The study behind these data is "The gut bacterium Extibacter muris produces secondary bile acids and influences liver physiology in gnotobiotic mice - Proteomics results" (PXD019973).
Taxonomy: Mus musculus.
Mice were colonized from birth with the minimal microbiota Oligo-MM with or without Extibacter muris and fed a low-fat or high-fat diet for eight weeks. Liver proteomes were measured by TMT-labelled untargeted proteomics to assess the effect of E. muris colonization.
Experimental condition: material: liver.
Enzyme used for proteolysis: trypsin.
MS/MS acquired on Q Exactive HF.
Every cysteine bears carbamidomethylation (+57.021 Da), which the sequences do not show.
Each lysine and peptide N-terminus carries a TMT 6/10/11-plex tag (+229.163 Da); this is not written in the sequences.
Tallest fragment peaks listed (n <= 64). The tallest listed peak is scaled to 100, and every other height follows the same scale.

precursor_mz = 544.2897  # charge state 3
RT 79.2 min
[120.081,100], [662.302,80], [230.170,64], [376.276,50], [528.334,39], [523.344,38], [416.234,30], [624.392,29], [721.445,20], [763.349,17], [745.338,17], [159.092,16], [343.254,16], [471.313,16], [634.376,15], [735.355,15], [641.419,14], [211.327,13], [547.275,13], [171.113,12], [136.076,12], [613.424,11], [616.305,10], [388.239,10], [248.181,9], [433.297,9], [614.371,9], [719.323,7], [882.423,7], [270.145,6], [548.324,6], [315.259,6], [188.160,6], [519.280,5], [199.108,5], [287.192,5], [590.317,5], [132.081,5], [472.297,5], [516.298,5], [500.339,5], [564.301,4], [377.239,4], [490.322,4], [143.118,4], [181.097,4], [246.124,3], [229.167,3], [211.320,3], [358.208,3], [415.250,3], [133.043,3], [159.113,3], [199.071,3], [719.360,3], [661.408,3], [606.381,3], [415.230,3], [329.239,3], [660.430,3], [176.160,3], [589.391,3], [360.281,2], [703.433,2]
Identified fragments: imm F at 120.08, int PT-CO at 171.11, int PT-H2O at 181.10, int PT at 199.11, intact tag at 230.17, b1 at 287.19, y1 at 376.28, a2 at 388.24, b2 at 416.23, a3 at 519.28, y2 at 523.34, b3 at 547.28, y3-H2O at 606.38, y3 at 624.39, b4 at 662.30, y4-H2O at 703.43, y4 at 721.45, a5 at 735.36, b5-H2O at 745.34, b5 at 763.35
Rank 1: GEMDTFPTFK (confidence 99%)
Modifications: only the fixed ones | Mass error: -0.3 ppm | Intensity explained: 62% | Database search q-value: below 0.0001 | From protein: ATP synthase peripheral stalk subunit F6, mitochondrial (Atp5pf, P97450) | Organism: Mus musculus | Neutral mass: 1629.847 Da